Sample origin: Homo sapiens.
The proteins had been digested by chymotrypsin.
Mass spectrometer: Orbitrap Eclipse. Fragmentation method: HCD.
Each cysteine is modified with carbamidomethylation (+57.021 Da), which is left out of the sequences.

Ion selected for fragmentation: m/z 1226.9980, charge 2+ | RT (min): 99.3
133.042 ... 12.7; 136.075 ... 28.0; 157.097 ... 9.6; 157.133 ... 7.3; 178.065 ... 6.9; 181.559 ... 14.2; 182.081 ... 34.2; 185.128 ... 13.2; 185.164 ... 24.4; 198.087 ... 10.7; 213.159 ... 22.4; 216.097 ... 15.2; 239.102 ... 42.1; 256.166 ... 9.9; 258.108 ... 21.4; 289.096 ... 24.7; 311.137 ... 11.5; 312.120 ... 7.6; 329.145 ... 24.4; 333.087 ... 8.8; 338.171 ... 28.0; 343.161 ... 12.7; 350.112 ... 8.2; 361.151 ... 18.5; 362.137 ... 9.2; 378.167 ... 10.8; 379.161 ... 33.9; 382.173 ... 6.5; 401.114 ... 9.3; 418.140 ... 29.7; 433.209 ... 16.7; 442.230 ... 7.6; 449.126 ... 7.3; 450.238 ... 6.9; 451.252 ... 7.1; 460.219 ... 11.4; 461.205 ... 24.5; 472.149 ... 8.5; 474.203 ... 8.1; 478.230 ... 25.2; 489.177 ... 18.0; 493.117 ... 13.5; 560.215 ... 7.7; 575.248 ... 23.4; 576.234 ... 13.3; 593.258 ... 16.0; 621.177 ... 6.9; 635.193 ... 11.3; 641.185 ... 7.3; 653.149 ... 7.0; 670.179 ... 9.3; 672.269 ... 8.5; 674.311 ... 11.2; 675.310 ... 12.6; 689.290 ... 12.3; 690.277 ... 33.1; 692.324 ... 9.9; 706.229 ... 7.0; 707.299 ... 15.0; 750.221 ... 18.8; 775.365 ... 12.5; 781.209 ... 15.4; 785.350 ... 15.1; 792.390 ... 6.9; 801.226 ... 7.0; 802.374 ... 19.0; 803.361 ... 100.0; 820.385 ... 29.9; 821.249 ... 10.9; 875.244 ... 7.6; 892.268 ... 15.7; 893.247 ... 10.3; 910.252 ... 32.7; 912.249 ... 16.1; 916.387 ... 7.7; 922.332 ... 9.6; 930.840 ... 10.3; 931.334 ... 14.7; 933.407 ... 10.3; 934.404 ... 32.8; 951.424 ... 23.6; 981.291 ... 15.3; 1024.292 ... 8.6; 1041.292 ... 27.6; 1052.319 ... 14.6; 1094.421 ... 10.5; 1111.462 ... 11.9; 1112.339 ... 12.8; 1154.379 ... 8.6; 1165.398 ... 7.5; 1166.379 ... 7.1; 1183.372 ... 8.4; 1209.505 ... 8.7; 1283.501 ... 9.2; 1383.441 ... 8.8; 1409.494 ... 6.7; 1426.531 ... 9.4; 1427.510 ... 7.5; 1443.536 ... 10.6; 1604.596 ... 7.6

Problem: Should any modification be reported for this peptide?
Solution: Negative.

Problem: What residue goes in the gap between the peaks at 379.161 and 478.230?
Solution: Gap 99.069: valine (V), residue mass 99.068.

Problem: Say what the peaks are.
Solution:
  182.08 y(1)
  239.10 y(2)
  338.17 y(3)
  451.25 y(4)
  216.10 b(2)
  379.16 b(3)
  478.23 b(4)
  593.26 b(5)
  707.30 b(6)
  820.39 b(7)
  951.42 b(8)
  1111.46 b(9)
  1283.50 b(11)
  1443.54 b(12)
  1209.51 y(11)-18
  198.09 b(2)-18
  361.15 b(3)-18
  362.14 b(3)-17
  460.22 b(4)-18
  461.21 b(4)-17
  575.25 b(5)-18
  576.23 b(5)-17
  689.29 b(6)-18
  690.28 b(6)-17
  802.37 b(7)-18
  803.36 b(7)-17
  933.41 b(8)-18
  934.40 b(8)-17
  1094.42 b(9)-17
  450.24 a(4)
  792.39 a(7)
  157.10 int VG
  157.13 int AI-28
  185.13 int AI
  185.16 int IV-28
  213.16 int IV
  256.17 int AAI
  258.11 int QE
  289.10 int CQ
  329.15 int VDN
  333.09 int CDG
  343.16 int DNL
  378.17 int YVD
  418.14 int CQE
  442.23 int VDNL
  449.13 int CCQ
  474.20 int DNLM
  489.18 int CQEA
  493.12 int CDGC
  133.04 imm(C(cam))
  136.08 imm(Y)

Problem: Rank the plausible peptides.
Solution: QSYVDNLMCDGCCQEAAIVGY, 0.99